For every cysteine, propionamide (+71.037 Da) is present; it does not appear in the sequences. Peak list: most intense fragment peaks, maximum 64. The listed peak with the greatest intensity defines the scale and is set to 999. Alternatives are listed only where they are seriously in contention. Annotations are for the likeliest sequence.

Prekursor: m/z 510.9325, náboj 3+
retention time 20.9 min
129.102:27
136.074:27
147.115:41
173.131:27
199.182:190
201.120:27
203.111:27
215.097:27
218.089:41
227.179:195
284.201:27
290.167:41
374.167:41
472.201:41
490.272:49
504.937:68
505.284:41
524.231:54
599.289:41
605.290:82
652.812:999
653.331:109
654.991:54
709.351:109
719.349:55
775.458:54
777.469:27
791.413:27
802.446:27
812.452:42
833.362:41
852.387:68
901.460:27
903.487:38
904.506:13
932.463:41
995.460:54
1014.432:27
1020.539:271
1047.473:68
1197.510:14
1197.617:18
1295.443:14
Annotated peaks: [(147.115, "y1"), (932.463, "y7"), (1047.473, "y8"), (524.231, "y8^2"), (652.812, "y11^2"), (709.351, "y12^2"), (227.179, "b2"), (284.201, "b3"), (129.102, "y1-H2O"), (199.182, "a2"), (504.937, "p-H2O^3"), (136.074, "Imm-Y")]
Putative peptide: LLGSLDIDHEQYK (prob. 98%)
PTMs: none; Elemental formula: C68H107N17O23; Mass error: +2.0 ppm; Explained intensity: 56%; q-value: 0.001; Residues the ladder does not order: S4-L5, I7-Y12

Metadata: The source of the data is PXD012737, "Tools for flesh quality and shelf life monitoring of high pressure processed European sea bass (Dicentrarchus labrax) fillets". Sampled organism(s): Dicentrarchus labrax. Experimental condition: run type: pooled QC. The digestion used trypsin. What were the spectra measured on? TripleTOF 5600.